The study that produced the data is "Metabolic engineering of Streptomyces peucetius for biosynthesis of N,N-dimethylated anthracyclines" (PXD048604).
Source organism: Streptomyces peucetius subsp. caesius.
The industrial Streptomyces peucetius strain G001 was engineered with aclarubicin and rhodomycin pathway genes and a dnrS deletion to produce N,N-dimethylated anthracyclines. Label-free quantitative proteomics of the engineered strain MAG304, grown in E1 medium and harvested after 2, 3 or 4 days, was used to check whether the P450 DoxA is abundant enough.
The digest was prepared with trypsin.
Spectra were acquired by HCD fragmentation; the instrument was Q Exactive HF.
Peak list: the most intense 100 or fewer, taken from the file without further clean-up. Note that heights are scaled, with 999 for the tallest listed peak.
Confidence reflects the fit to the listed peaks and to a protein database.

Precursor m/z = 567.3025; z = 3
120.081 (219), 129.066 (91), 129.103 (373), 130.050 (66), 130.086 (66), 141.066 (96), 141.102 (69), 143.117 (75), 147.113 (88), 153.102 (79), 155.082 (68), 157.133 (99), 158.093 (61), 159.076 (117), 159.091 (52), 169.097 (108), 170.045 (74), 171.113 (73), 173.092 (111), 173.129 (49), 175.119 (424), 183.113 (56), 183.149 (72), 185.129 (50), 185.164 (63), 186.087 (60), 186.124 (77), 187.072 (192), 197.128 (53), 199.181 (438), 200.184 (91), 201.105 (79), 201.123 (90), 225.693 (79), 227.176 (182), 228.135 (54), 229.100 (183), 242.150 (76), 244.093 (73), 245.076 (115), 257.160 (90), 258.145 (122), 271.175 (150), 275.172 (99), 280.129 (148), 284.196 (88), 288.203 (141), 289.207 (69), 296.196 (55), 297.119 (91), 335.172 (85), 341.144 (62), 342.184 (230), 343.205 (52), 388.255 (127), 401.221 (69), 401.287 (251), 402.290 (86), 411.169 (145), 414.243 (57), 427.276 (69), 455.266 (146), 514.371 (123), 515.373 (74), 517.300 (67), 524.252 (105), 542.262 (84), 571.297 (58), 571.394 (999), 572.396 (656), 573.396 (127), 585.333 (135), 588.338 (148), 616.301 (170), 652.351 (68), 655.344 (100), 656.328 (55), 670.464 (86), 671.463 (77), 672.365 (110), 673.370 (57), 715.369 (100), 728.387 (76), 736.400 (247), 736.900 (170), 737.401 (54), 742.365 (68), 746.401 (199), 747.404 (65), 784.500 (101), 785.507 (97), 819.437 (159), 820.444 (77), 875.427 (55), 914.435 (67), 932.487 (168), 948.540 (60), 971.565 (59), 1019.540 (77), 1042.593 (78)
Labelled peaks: 147.113 is y1, 275.172 is y2, 388.255 is y3, 517.300 is y4, 588.338 is y5, 746.401 is y7, 932.487 is y9, 542.262 is b5, 655.344 is b6, 129.103 is y1-H2O, 130.086 is y1-NH3, 257.160 is y2-H2O, 258.145 is y2-NH3, 571.297 is y5-NH3, 672.365 is y6-NH3, 728.387 is y7-H2O, 280.129 is b3-H2O, 411.169 is b4-H2O, 524.252 is b5-H2O, 173.092 is a2, 673.370 is y6-NH3 M+1, 747.404 is y7 M+1
Best match: EAPMLLIGEGTAEIQK
Match probability: 99%
Elemental formula: C74H126N18O25S
Monoisotopic mass: 1698.8862 Da
Error: -0.3 ppm
Explained intensity: 21%
Bonds covered: 9 of 15
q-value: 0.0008
Protein match: Acyl-CoA dehydrogenase family protein (OGH68_31125, A0ABY6IES5)
Protein positions: 371-386
Precursor neutral mass: 1698.886 Da
Probable co-eluting peptide: LLDEGQAGENVGLLLR (3+), giving 175.119 is y1, 227.176 is b2, 288.203 is y2, 401.287 is y3, 514.371 is y4, 571.394 is y5, 656.328 is b6, 670.464 is y6, 784.500 is y7